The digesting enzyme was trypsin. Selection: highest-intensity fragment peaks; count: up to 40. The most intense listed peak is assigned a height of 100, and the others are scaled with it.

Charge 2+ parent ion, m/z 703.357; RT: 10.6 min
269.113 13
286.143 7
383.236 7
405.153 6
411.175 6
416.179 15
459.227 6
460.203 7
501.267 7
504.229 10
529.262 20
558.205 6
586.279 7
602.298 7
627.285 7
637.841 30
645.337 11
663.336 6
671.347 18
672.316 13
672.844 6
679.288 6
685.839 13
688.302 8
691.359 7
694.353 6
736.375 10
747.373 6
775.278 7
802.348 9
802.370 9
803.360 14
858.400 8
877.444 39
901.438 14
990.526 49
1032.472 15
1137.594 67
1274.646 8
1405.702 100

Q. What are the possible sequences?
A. MHFLGSEMVVAGK (very high, 99%)

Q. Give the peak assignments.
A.
y9	877.444
y10	990.526
y11	1137.594
y12	1274.646
y12^2+	637.841
b3	416.179
b4	529.262
b5	586.279
b7	802.348
b9	1032.472
a4	501.267
prec-H2O^2+	694.353
prec	1405.702
int EMVV	459.227

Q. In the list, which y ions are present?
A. y9, y10, y11 and y12.

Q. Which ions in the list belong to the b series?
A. b3, b4, b5, b7 and b9.